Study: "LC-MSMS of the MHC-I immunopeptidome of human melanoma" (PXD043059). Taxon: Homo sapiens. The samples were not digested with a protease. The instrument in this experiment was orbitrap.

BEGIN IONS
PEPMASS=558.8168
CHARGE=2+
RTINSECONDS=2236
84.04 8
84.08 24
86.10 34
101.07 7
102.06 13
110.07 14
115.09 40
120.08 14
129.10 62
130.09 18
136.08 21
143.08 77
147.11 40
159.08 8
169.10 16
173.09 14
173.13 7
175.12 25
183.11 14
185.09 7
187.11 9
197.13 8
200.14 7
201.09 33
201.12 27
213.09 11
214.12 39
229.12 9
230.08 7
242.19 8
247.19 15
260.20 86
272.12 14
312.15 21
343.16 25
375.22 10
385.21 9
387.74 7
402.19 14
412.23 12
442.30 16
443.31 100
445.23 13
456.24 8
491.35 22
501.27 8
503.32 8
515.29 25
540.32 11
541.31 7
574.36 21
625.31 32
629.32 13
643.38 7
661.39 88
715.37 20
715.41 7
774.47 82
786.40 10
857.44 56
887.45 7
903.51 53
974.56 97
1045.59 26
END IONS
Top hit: AAAELSAKDLK
Chance of being right: 99%
Could also be: none
Mods: none
Monoisotopic mass: 1115.6186 Da
Error: +0.4 ppm
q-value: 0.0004
From protein: Parathymosin (PTMS, P20962)
Protein's organism: Homo sapiens
Neutral mass: 1115.619 Da
Order not shown by the fragments: none
Peak identities:
974.56 y9
661.39 y6
260.20 y2
774.47 y7
143.08 b2
129.10 y1-18
857.44 b9
903.51 y8
147.11 y1
115.09 a2
214.12 b3
86.10 Imm-L/I
201.09 internal AE
201.12 internal LS
1045.59 y10
343.16 b4
84.08 Imm-K-17
574.36 y5
130.09 y1-17
183.11 internal LS-18
173.09 internal AE-28
272.12 internal AAE
102.06 Imm-E
375.22 y3
385.21 internal AAEL
229.12 internal DL
503.32 y4
159.08 internal SA
456.24 b5
84.04 Imm-E-18
242.19 y2-18
387.74 y7^2
643.38 y6-18
200.14 internal AK
173.13 internal LS-28